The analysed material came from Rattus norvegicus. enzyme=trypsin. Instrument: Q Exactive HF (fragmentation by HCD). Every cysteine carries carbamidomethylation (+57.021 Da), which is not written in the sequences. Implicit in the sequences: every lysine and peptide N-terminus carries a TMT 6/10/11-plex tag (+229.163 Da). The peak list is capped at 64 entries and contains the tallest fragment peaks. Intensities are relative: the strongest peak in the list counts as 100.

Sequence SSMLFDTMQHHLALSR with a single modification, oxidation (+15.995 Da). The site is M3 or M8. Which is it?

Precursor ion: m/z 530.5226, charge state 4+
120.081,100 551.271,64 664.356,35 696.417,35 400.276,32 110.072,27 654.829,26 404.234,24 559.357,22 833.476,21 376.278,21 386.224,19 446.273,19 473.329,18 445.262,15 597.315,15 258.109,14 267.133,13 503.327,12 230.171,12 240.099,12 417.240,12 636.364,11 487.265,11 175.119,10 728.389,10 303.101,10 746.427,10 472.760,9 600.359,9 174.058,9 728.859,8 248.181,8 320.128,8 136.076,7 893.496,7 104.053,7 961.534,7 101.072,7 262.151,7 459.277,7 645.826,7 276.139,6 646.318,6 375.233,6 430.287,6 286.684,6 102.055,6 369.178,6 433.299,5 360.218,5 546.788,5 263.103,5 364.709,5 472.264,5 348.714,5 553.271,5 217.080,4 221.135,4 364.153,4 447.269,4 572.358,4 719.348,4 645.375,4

The modified site is M3, giving SSM[Oxidation]LFDTMQHHLALSR. Supporting ion data: b3 at 551.271, y11^2 at 654.829 and b4 at 664.356. Fit: M3, not M8.

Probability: 0.99
Identified fragments: 101.072 = immonium Q, 104.053 = immonium M, 110.072 = immonium H, 120.081 = immonium F, 175.119 = y1, 217.080 = int(DT), 230.171 = cleaved tag, 262.151 = y2, 263.103 = int(FD), 348.714 = y6^2, 364.153 = int(FDT), 375.233 = y3, 386.224 = b2-18, 404.234 = b2, 417.240 = y7^2, 446.273 = y4, 472.264 = y8-18^2, 472.760 = y8-17^2, 546.788 = y9^2, 551.271 = b3, 559.357 = y5, 597.315 = y10^2, 600.359 = b4-64, 636.364 = a4, 645.826 = y11-18^2, 646.318 = y11-17^2, 654.829 = y11^2, 664.356 = b4, 696.417 = y6, 833.476 = y7, 961.534 = y8